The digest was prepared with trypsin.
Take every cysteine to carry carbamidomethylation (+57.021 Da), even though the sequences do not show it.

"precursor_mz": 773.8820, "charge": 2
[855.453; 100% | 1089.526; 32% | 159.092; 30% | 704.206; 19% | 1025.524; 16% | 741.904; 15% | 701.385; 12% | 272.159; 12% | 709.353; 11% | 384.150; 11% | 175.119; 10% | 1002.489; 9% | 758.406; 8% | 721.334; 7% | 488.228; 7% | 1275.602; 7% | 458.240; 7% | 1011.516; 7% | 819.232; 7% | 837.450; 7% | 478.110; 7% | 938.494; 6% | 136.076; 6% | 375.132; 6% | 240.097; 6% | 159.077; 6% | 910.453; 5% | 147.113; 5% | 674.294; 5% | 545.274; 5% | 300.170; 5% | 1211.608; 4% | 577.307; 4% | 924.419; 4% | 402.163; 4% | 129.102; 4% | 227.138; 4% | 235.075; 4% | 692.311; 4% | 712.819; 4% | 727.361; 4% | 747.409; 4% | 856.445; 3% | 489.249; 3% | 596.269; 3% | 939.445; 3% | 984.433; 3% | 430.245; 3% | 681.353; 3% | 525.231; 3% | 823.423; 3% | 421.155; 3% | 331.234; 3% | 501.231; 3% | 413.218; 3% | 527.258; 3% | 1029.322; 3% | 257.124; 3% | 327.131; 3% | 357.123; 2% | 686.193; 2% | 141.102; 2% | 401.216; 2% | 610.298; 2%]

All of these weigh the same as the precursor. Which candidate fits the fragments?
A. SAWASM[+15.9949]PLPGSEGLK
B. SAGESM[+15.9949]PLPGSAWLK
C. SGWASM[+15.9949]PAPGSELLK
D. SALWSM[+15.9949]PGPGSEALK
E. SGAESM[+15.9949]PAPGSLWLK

D: SALWSM[+15.9949]PGPGSEALK. How many b and y ions match? 2 for A, 3 for B, 1 for C, 13 for D and 1 for E.

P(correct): 0.99
Fragment ions: 129.102 (y(1)-H2O), 147.113 (y(1)), 159.077 (b(2)), 159.092 (immonium W), 235.075 (internal SM[+15.9949]), 272.159 (b(3)), 300.170 (internal LW), 331.234 (y(3)), 421.155 (internal WSM[+15.9949]), 430.245 (a(4)), 458.240 (b(4)), 525.231 (internal PGPGSE), 527.258 (b(5)-H2O), 545.274 (b(5)), 674.294 (b(6)-H2O), 692.311 (b(6)), 701.385 (y(7)), 758.406 (y(8)), 837.450 (y(9)-H2O), 855.453 (y(9)), 938.494 (y(10)-CH4SO), 1002.489 (y(10)), 1025.524 (y(11)-CH4SO), 1089.526 (y(11)), 1211.608 (y(12)-CH4SO), 1275.602 (y(12))